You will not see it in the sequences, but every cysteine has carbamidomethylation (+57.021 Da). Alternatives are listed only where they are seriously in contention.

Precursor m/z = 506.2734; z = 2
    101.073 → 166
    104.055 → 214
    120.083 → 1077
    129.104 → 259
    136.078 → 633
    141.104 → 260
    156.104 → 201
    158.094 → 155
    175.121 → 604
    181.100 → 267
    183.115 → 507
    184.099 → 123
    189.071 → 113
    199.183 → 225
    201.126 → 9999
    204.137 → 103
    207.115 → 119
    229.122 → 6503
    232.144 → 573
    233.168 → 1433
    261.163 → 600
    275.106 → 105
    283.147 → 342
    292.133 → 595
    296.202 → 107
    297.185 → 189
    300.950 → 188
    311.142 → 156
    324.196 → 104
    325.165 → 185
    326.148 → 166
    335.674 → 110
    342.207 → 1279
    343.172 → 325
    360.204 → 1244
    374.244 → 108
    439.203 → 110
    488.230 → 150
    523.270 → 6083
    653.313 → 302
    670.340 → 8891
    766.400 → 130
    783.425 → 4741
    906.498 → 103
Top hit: DLLFYQGR 99%
Molecular formula: C47H70N12O13 | Calculated mass: 1010.5185 Da | Mass error: +13.5 ppm | Explained intensity: 92% | Bond coverage: 6 of 7 | Neutral mass: 1010.532 Da
Peak assignments: y1+ (175.121), y2+ (232.144), y3+ (360.204), y4+ (523.270), y5+ (670.340), y5++ (335.674), y6+ (783.425), b2+ (229.122), b3+ (342.207), y1-NH3+ (158.094), y5-NH3+ (653.313), y6-NH3+ (766.400), b3-H2O+ (324.196), a2+ (201.126), internal LF-CO (233.168), internal LF (261.163), internal FY-CO (283.147), internal YQ (292.133), internal FY (311.142), internal FYQ (439.203), immonium Q (101.073), immonium F (120.083), immonium Y (136.078)

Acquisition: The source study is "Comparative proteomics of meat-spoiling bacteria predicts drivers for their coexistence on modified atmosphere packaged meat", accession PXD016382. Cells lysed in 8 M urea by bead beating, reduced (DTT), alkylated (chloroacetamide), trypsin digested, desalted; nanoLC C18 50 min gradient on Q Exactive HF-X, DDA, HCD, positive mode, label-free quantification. Experimental condition: material: bacterial cells; medium: meat simulation medium; time: exponential growth phase. enzyme=trypsin. Instrument: Q Exactive HF-X; fragmentation: HCD.